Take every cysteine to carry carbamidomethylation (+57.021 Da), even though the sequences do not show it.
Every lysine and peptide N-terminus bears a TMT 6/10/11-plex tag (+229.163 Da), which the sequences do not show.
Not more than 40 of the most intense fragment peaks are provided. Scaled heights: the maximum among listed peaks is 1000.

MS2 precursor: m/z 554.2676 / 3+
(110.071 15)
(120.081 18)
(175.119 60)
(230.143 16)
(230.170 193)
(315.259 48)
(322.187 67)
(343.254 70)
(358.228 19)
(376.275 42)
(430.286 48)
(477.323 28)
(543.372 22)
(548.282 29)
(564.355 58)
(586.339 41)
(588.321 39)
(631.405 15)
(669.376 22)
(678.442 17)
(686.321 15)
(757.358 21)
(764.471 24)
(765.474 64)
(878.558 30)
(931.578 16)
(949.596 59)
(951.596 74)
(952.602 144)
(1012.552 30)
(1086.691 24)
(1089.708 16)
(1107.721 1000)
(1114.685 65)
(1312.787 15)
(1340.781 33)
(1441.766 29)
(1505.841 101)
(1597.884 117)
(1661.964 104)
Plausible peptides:
1. EYACTAVDM(+15.99)ISR	toss-up
Observed mass: 1659.781 Da
Peak labels:
(110.071 15) <?>
(120.081 18) <?>
(175.119 60) <y1>
(230.143 16) <?>
(230.170 193) <intact tag>
(315.259 48) <?>
(322.187 67) <?>
(343.254 70) <?>
(358.228 19) <?>
(376.275 42) <?>
(430.286 48) <?>
(477.323 28) <?>
(543.372 22) <?>
(548.282 29) <?>
(564.355 58) <?>
(586.339 41) <?>
(588.321 39) <?>
(631.405 15) <?>
(669.376 22) <?>
(678.442 17) <?>
(686.321 15) <?>
(757.358 21) <?>
(764.471 24) <?>
(765.474 64) <?>
(878.558 30) <?>
(931.578 16) <?>
(949.596 59) <?>
(951.596 74) <?>
(952.602 144) <?>
(1012.552 30) <?>
(1086.691 24) <?>
(1089.708 16) <?>
(1107.721 1000) <?>
(1114.685 65) <?>
(1312.787 15) <?>
(1340.781 33) <?>
(1441.766 29) <?>
(1505.841 101) <?>
(1597.884 117) <?>
(1661.964 104) <?>

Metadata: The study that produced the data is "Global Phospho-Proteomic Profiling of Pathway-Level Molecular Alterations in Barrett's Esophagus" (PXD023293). Sample source (organism): Homo sapiens. Sample details: material: esophageal biopsy; multiplexed: Barrett's esophagus, paired adjacent normal and non-Barrett's control biopsies. enzyme=trypsin. Mass spectrometer used: Q Exactive HF-X. Peaks come from MaxQuant's processed lists, in which most multiply charged fragments are given as 1+.